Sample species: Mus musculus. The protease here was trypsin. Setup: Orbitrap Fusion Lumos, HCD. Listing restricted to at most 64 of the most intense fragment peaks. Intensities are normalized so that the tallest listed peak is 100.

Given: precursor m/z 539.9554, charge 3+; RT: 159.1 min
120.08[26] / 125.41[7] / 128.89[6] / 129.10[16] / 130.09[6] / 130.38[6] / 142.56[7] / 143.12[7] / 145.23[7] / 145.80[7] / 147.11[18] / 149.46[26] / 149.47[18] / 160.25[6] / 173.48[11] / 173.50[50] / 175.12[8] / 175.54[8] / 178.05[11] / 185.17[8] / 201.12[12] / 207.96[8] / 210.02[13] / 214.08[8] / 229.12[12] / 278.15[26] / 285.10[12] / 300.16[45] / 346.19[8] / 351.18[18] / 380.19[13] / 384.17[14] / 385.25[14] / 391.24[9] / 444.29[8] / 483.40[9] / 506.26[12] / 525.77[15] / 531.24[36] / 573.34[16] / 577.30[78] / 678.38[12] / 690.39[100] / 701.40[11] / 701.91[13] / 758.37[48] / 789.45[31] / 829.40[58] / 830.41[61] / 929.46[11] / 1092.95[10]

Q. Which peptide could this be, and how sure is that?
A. HM[Oxidation]VFLGGAVLADIMK (confidence 0.99)

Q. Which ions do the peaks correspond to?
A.
690.39 → y6
577.30 → y5
830.41 → b8 M+1
829.40 → b8
758.37 → b7
300.16 → LAD internal
531.24 → b4
789.45 → y7
120.08 → imm. F
278.15 → y2
147.11 → y1
351.18 → b6(2+)
129.10 → y1-H2O
384.17 → b3
201.12 → DI-CO internal
229.12 → DI internal
506.26 → y4
285.10 → b2
391.24 → y3
130.09 → y1-NH3

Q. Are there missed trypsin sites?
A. Zero.